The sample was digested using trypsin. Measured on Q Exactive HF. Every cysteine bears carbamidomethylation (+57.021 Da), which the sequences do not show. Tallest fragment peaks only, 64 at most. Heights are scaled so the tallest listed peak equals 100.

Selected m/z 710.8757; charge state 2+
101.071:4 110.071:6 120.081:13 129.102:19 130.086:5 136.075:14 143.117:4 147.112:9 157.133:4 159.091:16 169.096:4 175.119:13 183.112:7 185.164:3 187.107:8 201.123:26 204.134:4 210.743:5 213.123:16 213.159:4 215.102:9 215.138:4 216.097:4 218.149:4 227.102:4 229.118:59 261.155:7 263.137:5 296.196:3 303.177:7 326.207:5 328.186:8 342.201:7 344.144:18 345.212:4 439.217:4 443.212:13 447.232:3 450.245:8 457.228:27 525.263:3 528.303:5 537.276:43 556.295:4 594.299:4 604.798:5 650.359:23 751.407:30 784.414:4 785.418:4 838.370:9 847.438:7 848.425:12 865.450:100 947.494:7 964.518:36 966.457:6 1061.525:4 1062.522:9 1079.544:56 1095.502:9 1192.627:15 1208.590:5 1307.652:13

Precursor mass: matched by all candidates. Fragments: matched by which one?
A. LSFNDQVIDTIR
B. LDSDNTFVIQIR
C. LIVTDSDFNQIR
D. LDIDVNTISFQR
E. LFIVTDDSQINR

Candidate D.

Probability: 0.99
Fragment annotation: y(1) 175.119; y(2) 303.177; y(3) 450.245; y(4) 537.276; y(5) 650.359; y(6) 751.407; y(7) 865.450; y(8) 964.518; y(9) 1079.544; y(10) 1192.627; y(11) 1307.652; b(2) 229.118; b(3) 342.201; b(4) 457.228; b(5) 556.295; y(7)-H2O 847.438; y(7)-NH3 848.425; y(8)-NH3 947.494; y(9)-H2O 1061.525; y(9)-NH3 1062.522; b(4)-H2O 439.217; a(2) 201.123; a(5) 528.303; internal DV-CO 187.107; internal DV 215.102; internal TI 215.138; internal NT 216.097; internal IDV 328.186; internal DID 344.144; internal DIDV 443.212; imm(Q) 101.071; imm(F) 120.081